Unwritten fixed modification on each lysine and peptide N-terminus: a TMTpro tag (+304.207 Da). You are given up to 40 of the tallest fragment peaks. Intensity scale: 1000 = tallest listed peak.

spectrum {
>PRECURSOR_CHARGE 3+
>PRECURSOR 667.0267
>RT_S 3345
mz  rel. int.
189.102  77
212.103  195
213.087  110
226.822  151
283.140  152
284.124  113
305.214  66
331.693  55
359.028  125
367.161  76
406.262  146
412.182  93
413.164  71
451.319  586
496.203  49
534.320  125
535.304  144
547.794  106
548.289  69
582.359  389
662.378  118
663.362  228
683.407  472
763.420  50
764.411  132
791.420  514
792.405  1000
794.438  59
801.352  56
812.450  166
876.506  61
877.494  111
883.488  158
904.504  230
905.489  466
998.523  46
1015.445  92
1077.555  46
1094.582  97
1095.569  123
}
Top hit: TQQEIPN(deam)AETMK (fair); TQ(deam)QEIPNAETMK (speculative); TQQ(deam)EIPNAETMK (speculative)
The peaks do not settle the modification site.
Neutral mass: 1998.058 Da
Marked peaks (first sequence): PN(deam) internal 213.087 | PN(deam)A internal 284.124 | whole tag 305.214 | b(1) 406.262 | PN(deam)AE internal 413.164 | y(1) 451.319 | b(2) 534.320 | y(7)²⁺ 548.289 | y(2) 582.359 | b(3) 662.378 | y(3) 683.407 | b(4) 791.420 | y(4)-H2O 794.438 | y(4) 812.450 | a(5) 876.506 | y(5) 883.488 | b(5) 904.504 | y(6) 998.523 | y(7)-H2O 1077.555 | y(7) 1095.569

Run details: Digestion of the proteins employed trypsin. Measured on Orbitrap Fusion Lumos.